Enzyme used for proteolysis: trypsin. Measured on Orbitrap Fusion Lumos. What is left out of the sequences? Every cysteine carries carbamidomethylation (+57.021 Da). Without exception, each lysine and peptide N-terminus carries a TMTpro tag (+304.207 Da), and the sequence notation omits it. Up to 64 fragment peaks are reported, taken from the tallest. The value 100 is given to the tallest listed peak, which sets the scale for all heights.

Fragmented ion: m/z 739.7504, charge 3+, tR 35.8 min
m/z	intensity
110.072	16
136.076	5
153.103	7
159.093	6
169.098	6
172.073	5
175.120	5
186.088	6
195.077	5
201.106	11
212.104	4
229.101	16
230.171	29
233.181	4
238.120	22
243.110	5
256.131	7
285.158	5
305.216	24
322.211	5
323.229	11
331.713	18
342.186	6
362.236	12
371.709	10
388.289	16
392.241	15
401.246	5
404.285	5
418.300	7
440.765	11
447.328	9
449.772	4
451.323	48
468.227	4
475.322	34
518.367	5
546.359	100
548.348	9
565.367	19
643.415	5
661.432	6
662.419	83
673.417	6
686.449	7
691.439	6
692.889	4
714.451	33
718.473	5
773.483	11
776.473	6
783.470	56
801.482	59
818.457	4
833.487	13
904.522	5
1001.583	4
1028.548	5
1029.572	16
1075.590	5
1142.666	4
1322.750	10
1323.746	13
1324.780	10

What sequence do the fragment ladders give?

The precursor m/z of 739.7504 at charge 3+ translates to a neutral mass of 2216.229 Da.

From the C-terminus, the y series, with water plus one proton (19.018) as its origin:
y1 451.323: +432.305 = K(+304.21)
y2 565.367: +114.044 = N
y3 662.419: +97.052 = P
y5 833.487: +171.068 = a gap, perhaps G + N
y6 904.522: +71.035 = A
y8 1075.590: +171.068 = a gap, perhaps G + N
Taking the last y ion from MH+ leaves 1141.65 = a gap (residues unknown)

Reading the b ions from the N-terminus, with a proton (1.007) as the start:
b1 362.236: +361.229 = G with the terminal +304.21
b2 475.322: +113.086 = L/I
b3 546.359: +71.037 = A
b4 643.415: +97.056 = P
b5 714.451: +71.036 = A
b6 801.482: +87.031 = S
b8 1029.572: +228.090 = a gap, perhaps M + P, or N + N
b9 1142.666: +113.094 = L/I

These singly charged ions give only part of the sequence: GLAPAS[gap 228.090]L[gap 171.068]A[gap 171.068]PNK. L stands for leucine or isoleucine, which have the same mass.

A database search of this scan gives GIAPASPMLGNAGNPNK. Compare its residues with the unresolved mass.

Gap 228.090 -> PM (228.093)
Gap 171.068 -> GN (171.064)
Gap 171.068 -> GN (171.064)
Peptide mass: 2216.223 Da (calculated).

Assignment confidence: 99%
Peak labels: 169.10 [int. AP], 172.07 [int. GN], 186.09 [int. NA], 201.11 [int. PM-CO], 212.10 [int. NP], 229.10 [int. PM], 238.12 [int. PAS-H2O], 243.11 [int. GNA], 256.13 [int. PAS], 285.16 [int. LGN], 305.22 [tag ion], 331.71 [y3^2], 342.19 [int. PML], 362.24 [b1], 447.33 [a2], 451.32 [y1], 475.32 [b2], 518.37 [a3], 546.36 [b3], 565.37 [y2], 643.42 [b4], 662.42 [y3], 714.45 [b5], 773.48 [a6], 783.47 [b6-H2O], 801.48 [b6], 833.49 [y5], 904.52 [y6], 1001.58 [a8], 1029.57 [b8], 1075.59 [y8], 1142.67 [b9]